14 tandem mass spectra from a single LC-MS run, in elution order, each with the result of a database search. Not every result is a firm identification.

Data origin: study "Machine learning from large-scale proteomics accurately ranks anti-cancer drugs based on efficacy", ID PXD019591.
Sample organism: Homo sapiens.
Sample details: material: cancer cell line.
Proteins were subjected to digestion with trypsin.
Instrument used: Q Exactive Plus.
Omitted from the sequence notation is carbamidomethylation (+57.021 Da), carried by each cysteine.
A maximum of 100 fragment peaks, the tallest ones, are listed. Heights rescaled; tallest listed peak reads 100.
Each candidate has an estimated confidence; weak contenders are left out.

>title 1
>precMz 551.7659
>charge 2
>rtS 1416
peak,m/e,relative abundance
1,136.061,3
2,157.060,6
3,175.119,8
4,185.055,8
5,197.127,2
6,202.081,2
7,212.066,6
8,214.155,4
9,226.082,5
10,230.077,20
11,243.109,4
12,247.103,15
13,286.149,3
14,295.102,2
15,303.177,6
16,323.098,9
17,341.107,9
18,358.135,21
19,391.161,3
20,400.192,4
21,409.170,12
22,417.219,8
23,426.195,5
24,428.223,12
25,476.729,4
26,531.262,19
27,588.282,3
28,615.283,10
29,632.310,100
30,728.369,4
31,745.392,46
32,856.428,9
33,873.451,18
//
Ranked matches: unidentified

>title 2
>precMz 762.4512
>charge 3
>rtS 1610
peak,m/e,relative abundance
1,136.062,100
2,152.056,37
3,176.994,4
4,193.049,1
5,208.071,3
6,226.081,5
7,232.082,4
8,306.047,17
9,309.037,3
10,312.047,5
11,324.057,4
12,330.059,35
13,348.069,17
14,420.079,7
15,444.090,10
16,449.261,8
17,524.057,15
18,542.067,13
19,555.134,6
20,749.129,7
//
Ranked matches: unassigned

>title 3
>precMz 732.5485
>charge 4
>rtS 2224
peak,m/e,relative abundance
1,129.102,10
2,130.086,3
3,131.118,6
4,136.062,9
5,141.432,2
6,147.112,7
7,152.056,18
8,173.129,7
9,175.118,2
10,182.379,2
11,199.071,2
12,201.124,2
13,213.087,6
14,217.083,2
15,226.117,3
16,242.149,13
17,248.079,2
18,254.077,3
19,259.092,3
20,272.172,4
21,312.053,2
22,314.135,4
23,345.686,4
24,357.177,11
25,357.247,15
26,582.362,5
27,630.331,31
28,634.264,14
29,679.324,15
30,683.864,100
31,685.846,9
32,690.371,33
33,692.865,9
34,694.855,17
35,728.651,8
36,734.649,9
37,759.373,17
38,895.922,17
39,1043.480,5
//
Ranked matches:
* LQDSS[Phospho]DPDTGSEEEGSSRLS[Phospho]PPHSPR (prob. 0.30)
* LQDS[Phospho]SDPDTGSEEEGSSRLS[Phospho]PPHSPR (prob. 0.25)
* LQDSS[Phospho]DPDTGSEEEGS[Phospho]SRLSPPHSPR (prob. 0.05)
* LQDSS[Phospho]DPDTGSEEEGSS[Phospho]RLSPPHSPR (prob. 0.05)
Fragment assignments, assuming the first: 175.12: y(1), 199.07: internal DT-H2O, 213.09: internal DP, 217.08: internal DT, 242.15: b(2), 259.09: internal EE, 272.17: y(2), 314.14: internal PDT, 345.69: y(6)++, 357.18: b(3), 630.33: y(12)-H3PO4++, 679.32: y(12)++, 690.37: y(6), 694.86: y(13)-H3PO4++, 734.65: y(20)+++, 759.37: y(14)-H3PO4++, 895.92: y(17)-H3PO4++

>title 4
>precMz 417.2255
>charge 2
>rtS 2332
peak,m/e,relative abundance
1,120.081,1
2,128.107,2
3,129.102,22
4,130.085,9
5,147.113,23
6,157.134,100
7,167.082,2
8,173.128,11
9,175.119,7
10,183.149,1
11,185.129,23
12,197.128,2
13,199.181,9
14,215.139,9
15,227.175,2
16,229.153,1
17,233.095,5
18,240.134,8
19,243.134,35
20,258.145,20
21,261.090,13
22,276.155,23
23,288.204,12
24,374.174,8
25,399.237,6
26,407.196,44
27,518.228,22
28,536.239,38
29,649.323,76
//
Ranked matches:
* ALIEMEK (prob. 0.90)
PTMs: none
Share of listed intensity explained: 90%
Backbone bonds with an ion: 5 of 6
Protein: Non-POU domain-containing octamer-binding protein (NONO, Q15233)
Fragment assignments: 129.10: y(1)-H2O, 130.09: y(1)-NH3, 147.11: y(1), 157.13: a(2), 185.13: b(2), 199.18: internal LI-CO, 215.14: internal IE-CO, 227.18: internal LI, 233.10: internal EM-CO, 243.13: internal IE, 258.15: y(2)-H2O, 261.09: internal EM, 276.16: y(2), 374.17: internal IEM, 407.20: y(3), 518.23: y(4)-H2O, 536.24: y(4), 649.32: y(5)

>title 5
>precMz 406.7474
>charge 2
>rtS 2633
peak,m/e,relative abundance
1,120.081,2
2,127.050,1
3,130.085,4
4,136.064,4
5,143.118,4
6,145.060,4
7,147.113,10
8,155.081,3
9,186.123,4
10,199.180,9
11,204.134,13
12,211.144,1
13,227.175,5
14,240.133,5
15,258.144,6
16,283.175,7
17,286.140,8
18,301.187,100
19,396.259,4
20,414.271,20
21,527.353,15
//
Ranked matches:
* AVDIPGLK (prob. 0.65)
Fragment assignments: 130.09: y(1)-NH3, 143.12: a(2), 147.11: y(1), 258.14: a(3), 286.14: b(3), 396.26: y(4)-H2O, 414.27: y(4), 527.35: y(5)

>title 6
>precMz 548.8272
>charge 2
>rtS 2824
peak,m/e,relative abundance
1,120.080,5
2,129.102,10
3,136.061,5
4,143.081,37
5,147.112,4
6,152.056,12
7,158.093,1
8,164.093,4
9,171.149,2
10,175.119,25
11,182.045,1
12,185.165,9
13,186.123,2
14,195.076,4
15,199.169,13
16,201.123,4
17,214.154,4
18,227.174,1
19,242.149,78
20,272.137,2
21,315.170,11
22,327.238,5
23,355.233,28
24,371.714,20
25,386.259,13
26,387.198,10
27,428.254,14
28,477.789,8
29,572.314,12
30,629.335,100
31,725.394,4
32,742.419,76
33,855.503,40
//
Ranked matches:
* QLLHKDKSK (prob. 0.35)
Fragment assignments: 129.10: y(1)-H2O, 147.11: y(1), 214.15: a(2), 227.17: internal LL, 242.15: b(2), 327.24: a(3), 355.23: b(3), 371.71: y(6)++, 428.25: y(7)++, 725.39: y(6)-NH3, 742.42: y(6), 855.50: y(7)

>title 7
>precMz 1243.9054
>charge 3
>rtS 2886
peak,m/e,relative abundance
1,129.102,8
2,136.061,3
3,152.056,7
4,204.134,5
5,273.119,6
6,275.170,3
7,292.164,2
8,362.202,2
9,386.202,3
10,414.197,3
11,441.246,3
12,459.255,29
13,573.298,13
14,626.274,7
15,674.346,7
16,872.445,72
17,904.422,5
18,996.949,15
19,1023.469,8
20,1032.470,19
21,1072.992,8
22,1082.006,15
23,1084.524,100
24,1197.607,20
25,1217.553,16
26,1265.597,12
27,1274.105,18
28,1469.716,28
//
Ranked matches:
* KYTLENKEEGSLS[Phospho]DTEADAVSGQLPDPTTNPSAGK (prob. 0.25)
* KYTLENKEEGS[Phospho]LSDTEADAVSGQLPDPTTNPSAGK (prob. 0.25)
* KYT[Phospho]LENKEEGSLSDTEADAVSGQLPDPTTNPSAGK (prob. 0.20)
* KYTLENKEEGSLSDT[Phospho]EADAVSGQLPDPTTNPSAGK (prob. 0.15)
Protein: Leucine-rich repeat-containing protein 47 (LRRC47, Q8N1G4)
Fragment assignments, assuming the first: 129.10: y(1)-H2O, 204.13: y(2), 273.12: internal SGQ, 275.17: y(3), 292.16: b(2), 362.20: y(4), 386.20: internal SGQL, 414.20: internal PTTN, 441.25: y(5)-H2O, 459.26: y(5), 573.30: y(6), 626.27: internal PDPTTN, 674.35: y(7), 872.45: y(9), 996.95: b(18)-H3PO4++, 1032.47: b(19)-H3PO4++, 1082.01: b(20)-H3PO4++, 1084.52: y(11), 1197.61: y(12), 1469.72: y(15)

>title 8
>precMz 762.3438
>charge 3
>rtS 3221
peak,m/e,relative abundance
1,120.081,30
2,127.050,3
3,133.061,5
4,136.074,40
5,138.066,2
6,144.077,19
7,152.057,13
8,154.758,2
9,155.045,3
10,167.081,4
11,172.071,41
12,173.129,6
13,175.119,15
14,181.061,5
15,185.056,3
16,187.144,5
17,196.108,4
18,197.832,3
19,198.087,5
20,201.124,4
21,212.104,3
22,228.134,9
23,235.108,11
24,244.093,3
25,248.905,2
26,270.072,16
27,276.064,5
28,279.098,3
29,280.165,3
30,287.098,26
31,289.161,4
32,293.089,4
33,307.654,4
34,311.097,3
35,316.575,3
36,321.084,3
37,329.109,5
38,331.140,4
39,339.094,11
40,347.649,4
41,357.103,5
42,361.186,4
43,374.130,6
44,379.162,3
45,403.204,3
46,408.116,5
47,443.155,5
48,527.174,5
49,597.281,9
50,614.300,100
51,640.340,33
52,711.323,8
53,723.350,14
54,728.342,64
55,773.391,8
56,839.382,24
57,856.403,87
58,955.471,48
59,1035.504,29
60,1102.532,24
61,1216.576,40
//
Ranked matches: unassigned

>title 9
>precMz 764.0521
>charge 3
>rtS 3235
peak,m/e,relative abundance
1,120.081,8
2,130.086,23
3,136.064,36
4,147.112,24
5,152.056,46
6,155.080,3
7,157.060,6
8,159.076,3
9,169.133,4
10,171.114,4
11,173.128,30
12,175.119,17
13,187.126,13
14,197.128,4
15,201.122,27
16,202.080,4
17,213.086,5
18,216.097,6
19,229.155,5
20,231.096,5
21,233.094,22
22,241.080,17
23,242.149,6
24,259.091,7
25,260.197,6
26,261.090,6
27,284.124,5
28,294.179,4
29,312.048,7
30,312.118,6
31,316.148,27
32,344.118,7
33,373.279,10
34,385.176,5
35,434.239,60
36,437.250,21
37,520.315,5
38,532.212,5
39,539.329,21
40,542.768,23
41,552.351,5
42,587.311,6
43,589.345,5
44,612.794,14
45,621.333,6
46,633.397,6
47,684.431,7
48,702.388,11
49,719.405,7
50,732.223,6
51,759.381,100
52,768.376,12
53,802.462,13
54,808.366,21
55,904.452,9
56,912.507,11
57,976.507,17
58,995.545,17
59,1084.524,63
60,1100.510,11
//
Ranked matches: unknown

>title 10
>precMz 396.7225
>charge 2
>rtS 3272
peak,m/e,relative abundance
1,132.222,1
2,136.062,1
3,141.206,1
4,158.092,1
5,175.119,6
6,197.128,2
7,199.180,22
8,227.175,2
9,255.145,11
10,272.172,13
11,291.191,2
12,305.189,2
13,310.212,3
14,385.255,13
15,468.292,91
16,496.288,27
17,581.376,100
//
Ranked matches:
* [Gln->pyro-Glu]-QAPAGLPR (prob. 0.65)
Fragment assignments: 158.09: y(1)-NH3, 175.12: y(1), 255.15: y(2)-NH3, 272.17: y(2), 385.26: y(3), 496.29: y(5)-NH3

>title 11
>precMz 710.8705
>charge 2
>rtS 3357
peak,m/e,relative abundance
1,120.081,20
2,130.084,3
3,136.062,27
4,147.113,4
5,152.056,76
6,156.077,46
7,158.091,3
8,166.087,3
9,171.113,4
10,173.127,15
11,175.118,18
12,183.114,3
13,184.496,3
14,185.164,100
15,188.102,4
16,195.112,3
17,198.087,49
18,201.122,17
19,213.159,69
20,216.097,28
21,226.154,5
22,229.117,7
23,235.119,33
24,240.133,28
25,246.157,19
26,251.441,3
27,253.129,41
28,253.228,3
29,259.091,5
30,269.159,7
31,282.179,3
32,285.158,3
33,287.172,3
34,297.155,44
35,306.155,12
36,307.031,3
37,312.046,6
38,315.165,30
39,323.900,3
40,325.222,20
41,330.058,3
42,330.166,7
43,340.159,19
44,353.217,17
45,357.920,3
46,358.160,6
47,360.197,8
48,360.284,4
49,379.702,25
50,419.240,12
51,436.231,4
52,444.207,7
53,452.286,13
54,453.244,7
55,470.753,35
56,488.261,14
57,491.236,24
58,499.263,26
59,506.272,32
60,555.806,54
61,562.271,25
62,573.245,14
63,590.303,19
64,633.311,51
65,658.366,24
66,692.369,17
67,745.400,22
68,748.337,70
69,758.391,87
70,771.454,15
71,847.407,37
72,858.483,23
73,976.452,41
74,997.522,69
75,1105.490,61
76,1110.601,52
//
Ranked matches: no peptide assigned

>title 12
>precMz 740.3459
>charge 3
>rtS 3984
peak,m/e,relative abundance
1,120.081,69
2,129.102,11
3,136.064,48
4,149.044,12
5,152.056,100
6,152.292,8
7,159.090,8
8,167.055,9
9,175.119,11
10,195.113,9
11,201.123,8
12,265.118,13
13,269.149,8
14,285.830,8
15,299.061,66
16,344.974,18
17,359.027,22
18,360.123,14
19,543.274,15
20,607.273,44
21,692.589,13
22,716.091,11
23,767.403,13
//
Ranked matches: no peptide assigned

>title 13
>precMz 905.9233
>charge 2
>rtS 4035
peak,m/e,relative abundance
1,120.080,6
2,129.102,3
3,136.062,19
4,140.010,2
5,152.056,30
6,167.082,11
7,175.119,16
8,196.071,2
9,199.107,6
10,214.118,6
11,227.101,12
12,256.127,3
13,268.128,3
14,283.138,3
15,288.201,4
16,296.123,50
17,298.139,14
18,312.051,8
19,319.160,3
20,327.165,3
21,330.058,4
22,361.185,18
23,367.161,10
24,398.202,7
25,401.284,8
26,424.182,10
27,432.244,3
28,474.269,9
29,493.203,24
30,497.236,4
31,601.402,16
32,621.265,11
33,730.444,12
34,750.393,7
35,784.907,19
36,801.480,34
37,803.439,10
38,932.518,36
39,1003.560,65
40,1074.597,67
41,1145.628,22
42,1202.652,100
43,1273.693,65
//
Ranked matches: unknown

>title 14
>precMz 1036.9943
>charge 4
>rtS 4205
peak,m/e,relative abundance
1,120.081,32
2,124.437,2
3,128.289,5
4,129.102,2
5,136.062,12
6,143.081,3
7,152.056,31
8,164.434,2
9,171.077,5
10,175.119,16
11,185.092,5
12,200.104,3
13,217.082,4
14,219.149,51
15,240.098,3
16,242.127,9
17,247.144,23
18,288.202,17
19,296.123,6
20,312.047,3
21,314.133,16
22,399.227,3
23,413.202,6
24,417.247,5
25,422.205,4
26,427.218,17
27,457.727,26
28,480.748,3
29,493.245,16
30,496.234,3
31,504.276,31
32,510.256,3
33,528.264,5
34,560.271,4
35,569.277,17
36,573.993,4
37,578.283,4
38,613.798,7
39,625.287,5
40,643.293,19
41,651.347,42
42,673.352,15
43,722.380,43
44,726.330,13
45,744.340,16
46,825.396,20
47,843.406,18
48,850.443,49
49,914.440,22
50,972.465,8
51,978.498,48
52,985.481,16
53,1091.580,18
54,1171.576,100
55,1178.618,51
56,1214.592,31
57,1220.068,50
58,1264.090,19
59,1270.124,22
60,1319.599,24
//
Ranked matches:
* VFPSEITDTVAASTAQSPGMNLSHSAS[Phospho]SLSLQQAFSELR (prob. 0.25)
* VFPSEITDTVAASTAQSPGMNLSHS[Phospho]ASSLSLQQAFSELR (prob. 0.25)
* VFPSEITDTVAASTAQSPGMNLS[Phospho]HSASSLSLQQAFSELR (prob. 0.20)
* VFPSEITDTVAASTAQSPGMNLSHSASS[Phospho]LSLQQAFSELR (prob. 0.15)
Protein: Serine/threonine-protein kinase WNK1 (WNK1, Q9H4A3)
Fragment assignments, assuming the first: 120.08: imm. F, 143.08: internal AA, 175.12: y(1), 185.09: internal PS, 200.10: internal AQ, 217.08: internal SE, 219.15: a(2), 247.14: b(2), 288.20: y(2), 296.12: internal PSE-H2O, 314.13: internal PSE, 417.25: y(3), 427.22: internal PSEI, 480.75: y(8)-H2O++, 504.28: y(4), 528.26: internal PSEIT, 560.27: b(5), 643.29: y(17)+++, 651.35: y(5), 673.35: b(6), 722.38: y(6), 843.41: y(15)-H2O++, 850.44: y(7), 972.47: b(9)-H2O, 978.50: y(8), 1091.58: y(9), 1171.58: y(22)-H3PO4++, 1178.62: y(10), 1264.09: y(23)++, 1319.60: y(24)-NH3++